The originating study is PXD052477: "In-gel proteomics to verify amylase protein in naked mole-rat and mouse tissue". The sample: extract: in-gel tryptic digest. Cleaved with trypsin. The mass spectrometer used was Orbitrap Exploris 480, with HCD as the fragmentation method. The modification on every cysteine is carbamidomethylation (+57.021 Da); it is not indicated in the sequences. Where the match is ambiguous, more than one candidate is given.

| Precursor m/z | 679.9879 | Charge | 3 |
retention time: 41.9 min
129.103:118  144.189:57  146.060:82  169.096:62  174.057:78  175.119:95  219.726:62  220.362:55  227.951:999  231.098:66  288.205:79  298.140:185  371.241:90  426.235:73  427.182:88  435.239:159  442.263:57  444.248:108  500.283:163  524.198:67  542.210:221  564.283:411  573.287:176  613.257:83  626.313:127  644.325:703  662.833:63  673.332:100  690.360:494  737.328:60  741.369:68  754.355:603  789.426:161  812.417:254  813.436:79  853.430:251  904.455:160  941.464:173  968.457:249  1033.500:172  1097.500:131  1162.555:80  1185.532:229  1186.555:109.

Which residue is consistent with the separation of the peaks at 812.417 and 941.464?
Peak-to-peak difference 129.047; matches glutamate (E), residue mass 129.043.

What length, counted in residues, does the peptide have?
It contains 17 residues.

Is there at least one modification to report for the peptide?
Affirmative: oxidation to kynurenine on W13 and oxidation on M15.

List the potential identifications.
DSKLEAPAEEDVW(+3.99)EM(+15.99)LR (fairly confident)

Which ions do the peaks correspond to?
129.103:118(unassigned)  144.189:57(unassigned)  146.060:82(unassigned)  169.096:62(int(AP))  174.057:78(unassigned)  175.119:95(y1)  219.726:62(unassigned)  220.362:55(unassigned)  227.951:999(unassigned)  231.098:66(unassigned)  288.205:79(y2)  298.140:185(int(EAP))  371.241:90(y3-64)  426.235:73(b4-18)  427.182:88(int(PAEE))  435.239:159(y3)  442.263:57(unassigned)  444.248:108(b4)  500.283:163(y4-64)  524.198:67(unassigned)  542.210:221(int(PAEED))  564.283:411(y4)  573.287:176(b5)  613.257:83(unassigned)  626.313:127(b6-18)  644.325:703(b6)  662.833:63(unassigned)  673.332:100(unassigned)  690.360:494(y5-64)  737.328:60(y5-17)  741.369:68(b7)  754.355:603(y5)  789.426:161(y6-64)  812.417:254(b8)  813.436:79(unassigned)  853.430:251(y6)  904.455:160(y7-64)  941.464:173(b9)  968.457:249(y7)  1033.500:172(y8-64)  1097.500:131(y8)  1162.555:80(unassigned)  1185.532:229(b11)  1186.555:109(unassigned).